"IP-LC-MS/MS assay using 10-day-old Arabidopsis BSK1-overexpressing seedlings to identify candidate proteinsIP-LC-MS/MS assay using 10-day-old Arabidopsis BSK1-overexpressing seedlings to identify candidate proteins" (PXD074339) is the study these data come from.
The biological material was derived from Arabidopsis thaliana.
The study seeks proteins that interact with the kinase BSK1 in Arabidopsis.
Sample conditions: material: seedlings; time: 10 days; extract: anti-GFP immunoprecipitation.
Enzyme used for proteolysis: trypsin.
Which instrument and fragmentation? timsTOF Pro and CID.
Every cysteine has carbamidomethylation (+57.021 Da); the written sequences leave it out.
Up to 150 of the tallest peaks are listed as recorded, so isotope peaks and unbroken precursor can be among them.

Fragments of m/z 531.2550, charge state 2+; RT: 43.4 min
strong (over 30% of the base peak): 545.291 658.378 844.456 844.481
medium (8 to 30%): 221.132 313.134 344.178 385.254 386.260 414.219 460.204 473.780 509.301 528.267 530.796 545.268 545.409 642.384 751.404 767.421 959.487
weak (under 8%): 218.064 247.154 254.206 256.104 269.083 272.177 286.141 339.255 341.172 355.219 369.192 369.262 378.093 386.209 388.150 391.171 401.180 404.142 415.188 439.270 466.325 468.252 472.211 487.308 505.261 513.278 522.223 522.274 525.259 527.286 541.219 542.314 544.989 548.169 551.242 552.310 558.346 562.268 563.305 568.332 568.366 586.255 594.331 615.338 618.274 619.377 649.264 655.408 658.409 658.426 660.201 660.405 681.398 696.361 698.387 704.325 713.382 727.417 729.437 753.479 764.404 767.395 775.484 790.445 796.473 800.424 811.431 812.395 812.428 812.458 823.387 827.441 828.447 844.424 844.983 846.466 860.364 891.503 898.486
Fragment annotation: 545.291 [y4] | 844.456 [y6] | 658.378 [y5] | 460.204 [internal CWL] | 385.254 [y3] | 414.219 [y6-17(2+)] | 528.267 [y4-17] | 272.177 [y2] | 404.142 [b3] | 218.064 [b2]
Potential peptides:
1. GCWLCIPR, 0.99
Modified residues: only the fixed ones
Monoisotopic mass: 1060.4946 Da
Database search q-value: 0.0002
Measured neutral mass: 1060.495 Da
Stretches of unproven order: G1-C2, P7-R8